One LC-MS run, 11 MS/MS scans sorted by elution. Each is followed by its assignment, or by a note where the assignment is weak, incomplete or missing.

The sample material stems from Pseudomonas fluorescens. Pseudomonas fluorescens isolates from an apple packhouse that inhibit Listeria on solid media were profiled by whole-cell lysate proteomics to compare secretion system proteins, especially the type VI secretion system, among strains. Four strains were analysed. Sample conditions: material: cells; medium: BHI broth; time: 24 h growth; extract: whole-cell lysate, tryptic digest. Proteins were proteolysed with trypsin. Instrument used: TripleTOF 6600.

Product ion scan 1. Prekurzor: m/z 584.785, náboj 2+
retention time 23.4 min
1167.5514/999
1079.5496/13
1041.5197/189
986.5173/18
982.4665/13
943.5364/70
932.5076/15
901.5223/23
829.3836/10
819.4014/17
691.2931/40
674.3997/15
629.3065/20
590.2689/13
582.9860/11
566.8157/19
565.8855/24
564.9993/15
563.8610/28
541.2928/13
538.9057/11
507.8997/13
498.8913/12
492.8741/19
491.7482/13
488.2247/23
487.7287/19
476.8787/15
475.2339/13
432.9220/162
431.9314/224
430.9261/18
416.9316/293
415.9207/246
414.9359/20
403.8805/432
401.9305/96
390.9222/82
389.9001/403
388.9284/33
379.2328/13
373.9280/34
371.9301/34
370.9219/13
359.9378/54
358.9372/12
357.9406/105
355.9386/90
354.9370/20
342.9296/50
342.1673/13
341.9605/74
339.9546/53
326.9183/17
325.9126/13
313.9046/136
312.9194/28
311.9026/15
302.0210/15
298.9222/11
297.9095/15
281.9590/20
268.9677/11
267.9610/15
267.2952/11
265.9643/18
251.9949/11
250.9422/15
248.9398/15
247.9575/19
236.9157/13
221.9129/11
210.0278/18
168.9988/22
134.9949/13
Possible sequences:
  SVYKTDDANR | 40%
Precursor neutral mass: 1167.555 Da
Fragment annotation: 691.2931 y6+ | 819.4014 y7+ | 475.2339 y4+ | 982.4665 y8+

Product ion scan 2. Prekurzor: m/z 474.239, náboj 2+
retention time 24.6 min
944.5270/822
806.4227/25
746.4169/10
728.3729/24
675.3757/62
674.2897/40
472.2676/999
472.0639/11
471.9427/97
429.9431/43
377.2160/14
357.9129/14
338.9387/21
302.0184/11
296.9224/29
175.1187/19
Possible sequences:
  RMEAGEVR | 60%
Precursor neutral mass: 946.463 Da
Fragment annotation: 674.2897 b6+ | 175.1187 y1+

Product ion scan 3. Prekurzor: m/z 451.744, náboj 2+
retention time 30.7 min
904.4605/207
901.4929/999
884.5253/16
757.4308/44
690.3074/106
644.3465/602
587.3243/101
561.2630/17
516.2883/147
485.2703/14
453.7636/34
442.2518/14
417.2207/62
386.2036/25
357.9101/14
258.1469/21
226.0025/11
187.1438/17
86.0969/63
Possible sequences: no reliable match
Precursor neutral mass: 901.473 Da
A peptide near this m/z would explain some peaks: SGLGAVQNR (2+), giving 258.1469 b3+ | 386.2036 b5+ | 417.2207 y3+ | 485.2703 b6+ | 516.2883 y4+ | 587.3243 y5+ | 644.3465 y6+ | 757.4308 y7+

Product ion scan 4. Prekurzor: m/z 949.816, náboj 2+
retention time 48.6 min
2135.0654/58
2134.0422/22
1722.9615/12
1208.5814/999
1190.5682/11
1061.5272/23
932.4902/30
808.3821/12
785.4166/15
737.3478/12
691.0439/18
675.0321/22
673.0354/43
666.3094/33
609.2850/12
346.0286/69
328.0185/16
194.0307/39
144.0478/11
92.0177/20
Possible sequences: not identified
Precursor neutral mass: 1897.617 Da

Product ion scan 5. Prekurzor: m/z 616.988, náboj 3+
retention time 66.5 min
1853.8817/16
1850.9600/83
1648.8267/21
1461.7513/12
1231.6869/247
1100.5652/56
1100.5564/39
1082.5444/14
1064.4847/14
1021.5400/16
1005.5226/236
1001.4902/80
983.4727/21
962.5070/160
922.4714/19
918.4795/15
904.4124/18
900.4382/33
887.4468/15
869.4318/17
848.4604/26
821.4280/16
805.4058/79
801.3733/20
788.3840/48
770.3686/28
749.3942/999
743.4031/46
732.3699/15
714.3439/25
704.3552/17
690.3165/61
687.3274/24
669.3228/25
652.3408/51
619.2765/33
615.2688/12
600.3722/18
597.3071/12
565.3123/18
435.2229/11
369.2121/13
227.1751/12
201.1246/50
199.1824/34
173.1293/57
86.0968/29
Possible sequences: no peptide assigned
Precursor neutral mass: 1847.942 Da

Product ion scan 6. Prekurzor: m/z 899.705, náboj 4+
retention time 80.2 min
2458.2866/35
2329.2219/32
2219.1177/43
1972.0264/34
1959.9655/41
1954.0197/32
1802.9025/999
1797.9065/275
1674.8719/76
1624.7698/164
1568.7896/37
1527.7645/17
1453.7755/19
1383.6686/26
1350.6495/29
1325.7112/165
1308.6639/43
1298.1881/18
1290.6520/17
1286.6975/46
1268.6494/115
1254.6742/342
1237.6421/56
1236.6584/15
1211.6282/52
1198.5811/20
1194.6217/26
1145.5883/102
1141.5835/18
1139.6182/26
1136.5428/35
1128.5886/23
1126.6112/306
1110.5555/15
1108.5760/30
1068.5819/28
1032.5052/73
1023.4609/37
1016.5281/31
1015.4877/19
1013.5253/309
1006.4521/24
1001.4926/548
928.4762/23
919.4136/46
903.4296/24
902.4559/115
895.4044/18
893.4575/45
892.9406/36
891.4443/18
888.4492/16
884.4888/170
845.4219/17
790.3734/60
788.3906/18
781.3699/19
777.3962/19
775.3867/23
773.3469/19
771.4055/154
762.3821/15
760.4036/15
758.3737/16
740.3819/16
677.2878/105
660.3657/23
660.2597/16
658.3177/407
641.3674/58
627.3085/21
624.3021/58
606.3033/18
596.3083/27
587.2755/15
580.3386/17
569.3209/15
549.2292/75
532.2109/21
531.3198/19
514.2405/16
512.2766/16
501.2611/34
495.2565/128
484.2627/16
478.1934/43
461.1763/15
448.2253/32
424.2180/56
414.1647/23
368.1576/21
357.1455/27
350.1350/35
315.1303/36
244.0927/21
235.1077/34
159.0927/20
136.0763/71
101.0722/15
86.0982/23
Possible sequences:
  LMGDKVSAKDAM(+15.99)IAAGVPTVPGSDGPLPEDEATALR | 75%
  LM(+15.99)GDKVSAKDAMIAAGVPTVPGSDGPLPEDEATALR | 15%
The site of the modification is ambiguous.
Precursor neutral mass: 3594.791 Da
Fragment annotation (best match): 1001.4926 y9+ | 1624.7698 y16+ | 1268.6494 y12+ | 1674.8719 b17+ | 1211.6282 y11+ | 1568.7896 b32++ | 1972.0264 b20+ | 1954.0197 b20-H2O+ | 1383.6686 y13+ | 1194.6217 y11-NH3+ | 928.4762 b19-NH3++ | 660.3657 y6+ | 775.3867 y7+ | 86.0982 immonium L/I | 627.3085 b6-NH3+ | 531.3198 y5+ | 788.3906 b16++ | 758.3737 y7-NH3+ | 1110.5555 y23++

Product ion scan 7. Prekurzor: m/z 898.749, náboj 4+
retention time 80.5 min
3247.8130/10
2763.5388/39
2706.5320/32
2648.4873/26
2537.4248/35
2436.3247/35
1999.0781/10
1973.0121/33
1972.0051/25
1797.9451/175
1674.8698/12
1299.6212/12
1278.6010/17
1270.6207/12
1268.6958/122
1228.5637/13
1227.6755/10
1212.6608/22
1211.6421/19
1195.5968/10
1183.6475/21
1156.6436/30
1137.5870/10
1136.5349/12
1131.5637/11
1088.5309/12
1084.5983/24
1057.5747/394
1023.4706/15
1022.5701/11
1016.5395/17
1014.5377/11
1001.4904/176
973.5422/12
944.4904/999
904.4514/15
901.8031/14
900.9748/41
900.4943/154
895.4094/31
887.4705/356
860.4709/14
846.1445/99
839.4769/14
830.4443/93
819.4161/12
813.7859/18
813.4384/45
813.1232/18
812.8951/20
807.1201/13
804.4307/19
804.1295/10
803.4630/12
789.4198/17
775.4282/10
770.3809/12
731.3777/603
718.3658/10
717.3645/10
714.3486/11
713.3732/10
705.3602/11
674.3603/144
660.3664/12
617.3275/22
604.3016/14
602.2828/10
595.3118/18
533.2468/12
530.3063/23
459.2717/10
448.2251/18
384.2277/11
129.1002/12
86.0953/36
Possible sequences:
  MGTIESLRPVKIEGTKTPIGGAAGAVIGGVGGSAIGGGR | 90%
PTMs: none; Bonds covered: 13 of 38; Precursor neutral mass: 3590.967 Da; Residues the ladder does not order: M1-V10, I12-G24, I35-R39
Fragment annotation: 944.4904 y12+ | 731.3777 y9+ | 1057.5747 y13+ | 887.4705 y11+ | 674.3603 y8+ | 830.4443 y10+ | 86.0953 immonium L/I | 2436.3247 b25+ | 1156.6436 y14+ | 2648.4873 b27+ | 1084.5983 b10+ | 530.3063 y6+ | 1212.6608 b11+ | 617.3275 y7+ | 973.5422 b31+++ | 714.3486 b7-H2O+ | 459.2717 y5+ | 1227.6755 y15+ | 713.3732 y9-H2O+

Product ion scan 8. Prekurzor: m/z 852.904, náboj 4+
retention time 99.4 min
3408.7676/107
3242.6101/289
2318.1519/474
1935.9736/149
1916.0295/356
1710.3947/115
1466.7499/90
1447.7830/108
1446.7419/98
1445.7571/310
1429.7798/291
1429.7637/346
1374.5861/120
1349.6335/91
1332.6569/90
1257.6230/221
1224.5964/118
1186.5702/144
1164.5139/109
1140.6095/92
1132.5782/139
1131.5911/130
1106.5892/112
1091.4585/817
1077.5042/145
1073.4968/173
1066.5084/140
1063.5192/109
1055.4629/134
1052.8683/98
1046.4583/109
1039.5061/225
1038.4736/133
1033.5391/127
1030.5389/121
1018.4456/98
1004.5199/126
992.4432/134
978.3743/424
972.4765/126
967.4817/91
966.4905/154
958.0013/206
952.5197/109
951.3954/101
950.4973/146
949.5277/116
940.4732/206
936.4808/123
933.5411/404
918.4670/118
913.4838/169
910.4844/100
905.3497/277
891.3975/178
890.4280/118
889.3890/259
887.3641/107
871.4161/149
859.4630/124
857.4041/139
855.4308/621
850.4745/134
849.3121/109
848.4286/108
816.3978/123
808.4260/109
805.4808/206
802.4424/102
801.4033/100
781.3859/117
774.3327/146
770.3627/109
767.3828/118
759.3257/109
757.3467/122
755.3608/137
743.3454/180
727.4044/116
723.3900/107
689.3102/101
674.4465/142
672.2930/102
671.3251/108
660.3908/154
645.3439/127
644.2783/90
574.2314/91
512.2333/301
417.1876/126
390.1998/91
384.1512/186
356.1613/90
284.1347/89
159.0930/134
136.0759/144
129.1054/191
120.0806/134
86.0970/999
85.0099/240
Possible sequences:
  TTDVTGNC(+57.02)ELPEGVEMVM(+15.99)PGDNIQMTVTLIK | 45%
  TTDVTGNC(+57.02)ELPEGVEM(+15.99)VMPGDNIQMTVTLIK | 35%
  TTDVTGNC(+57.02)ELPEGVEMVMP(+15.99)GDNIQMTVTLIK | 10%
The site of the modification is ambiguous.
Protein: Elongation factor Tu (tuf1, Q3K5X4); Precursor neutral mass: 3407.587 Da
Fragment annotation (best match): 86.0970 immonium L/I | 1091.4585 b10+ | 2318.1519 y21+ | 978.3743 b9+ | 933.5411 y8+ | 512.2333 PEGVE internal | 1429.7798 y13+ | 805.4808 y7+ | 384.1512 PGDN internal | 1935.9736 y17+ | 674.4465 y6+ | 1374.5861 b13+ | 672.2930 b7-NH3+ | 689.3102 b7+

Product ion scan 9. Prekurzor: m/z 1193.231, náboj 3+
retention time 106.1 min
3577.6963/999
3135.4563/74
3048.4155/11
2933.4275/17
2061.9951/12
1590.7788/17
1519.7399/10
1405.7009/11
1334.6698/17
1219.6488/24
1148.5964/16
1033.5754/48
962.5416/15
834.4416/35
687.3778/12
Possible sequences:
  ANSGLSDEEIQQMIRDAEANADADAKFAELAGAR | 90%
PTMs: none; Bonds covered: 14 of 33; Protein: Chaperone protein DnaK (dnaK, C3K275); Precursor neutral mass: 3576.671 Da; Residues the ladder does not order: A1-L5, E8-I14, R15-E18, A28-R34
Fragment annotation: 3135.4563 y29+ | 1033.5754 y10+ | 834.4416 y8+ | 1219.6488 y12+ | 2933.4275 y27+ | 1590.7788 y16+ | 1334.6698 y13+ | 1148.5964 y11+ | 962.5416 y9+ | 687.3778 y7+ | 2061.9951 y20+ | 3048.4155 y28+ | 1405.7009 y14+ | 1519.7399 y15+

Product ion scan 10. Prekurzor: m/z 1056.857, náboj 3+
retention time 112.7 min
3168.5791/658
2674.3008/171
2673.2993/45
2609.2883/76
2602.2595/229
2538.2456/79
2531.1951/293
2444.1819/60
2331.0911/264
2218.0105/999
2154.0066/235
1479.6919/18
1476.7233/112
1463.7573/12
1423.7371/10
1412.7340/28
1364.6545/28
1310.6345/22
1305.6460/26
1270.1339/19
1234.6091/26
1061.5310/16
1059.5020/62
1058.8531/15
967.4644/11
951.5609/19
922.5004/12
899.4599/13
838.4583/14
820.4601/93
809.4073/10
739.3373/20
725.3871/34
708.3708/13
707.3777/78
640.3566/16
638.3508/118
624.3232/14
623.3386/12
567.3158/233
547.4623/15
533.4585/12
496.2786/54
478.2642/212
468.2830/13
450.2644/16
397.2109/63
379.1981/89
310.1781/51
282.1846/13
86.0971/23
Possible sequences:
  (-17.03)-QVVSVAASLIPFLEHDDANRALM(+15.99)GSNMQR | 55%
  (-17.03)-QVVSVAASLIPFLEHDDANRALMGSNM(+15.99)QR | 35%
The site of the modification is ambiguous.
Protein: DNA-directed RNA polymerase subunit beta (rpoB, Q3K5Y1); Precursor neutral mass: 3167.549 Da
Fragment annotation (best match): 2218.0105 y19+ | 3168.5791 precursor+ | 2531.1951 y22+ | 2331.0911 y20+ | 567.3158 b6+ | 2602.2595 y23+ | 478.2642 b5-H2O+ | 638.3508 b7+ | 820.4601 b9-H2O+ | 379.1981 b4-H2O+ | 2538.2456 y23-CH4SO+ | 707.3777 b8-H2O+ | 2609.2883 y24-CH4SO+ | 397.2109 b4+ | 2444.1819 y21+ | 496.2786 b5+ | 310.1781 b3+ | 2673.2993 y24+ | 725.3871 b8+ | 1364.6545 y12+ | 86.0971 immonium L/I | 951.5609 b10+ | 1479.6919 y13+ | 838.4583 b9+ | 282.1846 a3+ | 468.2830 a5+

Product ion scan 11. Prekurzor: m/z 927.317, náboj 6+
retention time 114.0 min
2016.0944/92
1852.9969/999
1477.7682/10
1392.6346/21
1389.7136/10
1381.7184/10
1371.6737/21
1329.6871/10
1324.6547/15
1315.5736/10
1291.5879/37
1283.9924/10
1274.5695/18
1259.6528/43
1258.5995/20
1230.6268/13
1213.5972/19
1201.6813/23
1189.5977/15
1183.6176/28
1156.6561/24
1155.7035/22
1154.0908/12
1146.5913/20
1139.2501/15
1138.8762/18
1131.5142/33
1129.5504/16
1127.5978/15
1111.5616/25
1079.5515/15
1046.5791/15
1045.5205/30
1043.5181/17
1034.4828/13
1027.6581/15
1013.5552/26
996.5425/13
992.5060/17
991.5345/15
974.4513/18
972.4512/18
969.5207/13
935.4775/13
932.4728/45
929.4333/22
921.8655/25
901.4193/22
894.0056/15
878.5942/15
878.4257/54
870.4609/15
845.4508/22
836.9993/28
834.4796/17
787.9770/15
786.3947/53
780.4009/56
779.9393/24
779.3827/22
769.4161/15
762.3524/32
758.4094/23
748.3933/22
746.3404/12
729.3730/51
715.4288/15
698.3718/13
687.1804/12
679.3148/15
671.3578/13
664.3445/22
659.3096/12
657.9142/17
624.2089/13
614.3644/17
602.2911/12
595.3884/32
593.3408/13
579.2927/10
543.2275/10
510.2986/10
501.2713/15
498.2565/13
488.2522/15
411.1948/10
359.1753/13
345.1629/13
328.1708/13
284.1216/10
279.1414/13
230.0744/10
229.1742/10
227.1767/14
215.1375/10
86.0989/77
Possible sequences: no reliable match
Precursor neutral mass: 5557.858 Da